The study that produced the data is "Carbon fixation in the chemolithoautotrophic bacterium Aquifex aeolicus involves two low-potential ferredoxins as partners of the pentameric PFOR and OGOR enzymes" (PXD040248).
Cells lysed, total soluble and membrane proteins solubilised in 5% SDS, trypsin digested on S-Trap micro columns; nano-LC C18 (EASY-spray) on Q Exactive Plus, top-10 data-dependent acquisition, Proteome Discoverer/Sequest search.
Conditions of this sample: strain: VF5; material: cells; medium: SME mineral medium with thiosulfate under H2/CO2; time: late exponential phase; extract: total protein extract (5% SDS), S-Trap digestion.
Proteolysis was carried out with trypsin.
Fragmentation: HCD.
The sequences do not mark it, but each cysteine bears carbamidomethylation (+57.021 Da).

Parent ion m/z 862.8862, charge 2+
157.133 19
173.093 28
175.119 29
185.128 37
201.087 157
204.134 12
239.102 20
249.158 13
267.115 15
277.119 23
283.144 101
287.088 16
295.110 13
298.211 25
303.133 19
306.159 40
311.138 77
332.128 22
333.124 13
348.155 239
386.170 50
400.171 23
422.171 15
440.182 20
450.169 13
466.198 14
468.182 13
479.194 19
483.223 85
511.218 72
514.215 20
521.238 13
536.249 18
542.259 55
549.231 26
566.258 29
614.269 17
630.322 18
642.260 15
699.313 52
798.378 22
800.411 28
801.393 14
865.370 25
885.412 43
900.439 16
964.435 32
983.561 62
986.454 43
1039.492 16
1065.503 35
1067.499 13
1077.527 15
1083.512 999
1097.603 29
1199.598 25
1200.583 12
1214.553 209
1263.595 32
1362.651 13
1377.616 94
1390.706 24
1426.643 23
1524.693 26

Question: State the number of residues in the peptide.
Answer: 14 amino acid residues.

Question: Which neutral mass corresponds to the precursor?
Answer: The calculation (m/z − 1.00728) × 2 returns 1723.758 Da.

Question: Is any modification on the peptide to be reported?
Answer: No.

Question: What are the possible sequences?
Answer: {"AEFYMPTSVYTEMR": "very strong"}

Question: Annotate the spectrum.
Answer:
mz,ion
173.093,a2
175.119,y1
201.087,b2
267.115,int YM-CO
277.119,int EF
283.144,int FY-CO
295.110,int YM
306.159,y2
311.138,int FY
348.155,b3
422.171,int EFY-H2O
440.182,int EFY
483.223,a4
511.218,b4
536.249,y4
542.259,y9^2
642.260,b5
699.313,y5
798.378,y6
885.412,y7
986.454,y8
1065.503,y9-H2O
1083.512,y9
1214.553,y10
1377.616,y11
1524.693,y12
Another precursor seems to contribute: ALLYGEIVDEEVAM(ox)R (2+, m/z 862.43): b2 185.128, b3 298.211, y7 865.370, y8 964.435, y9 1077.527, y11 1263.595, y12 1426.643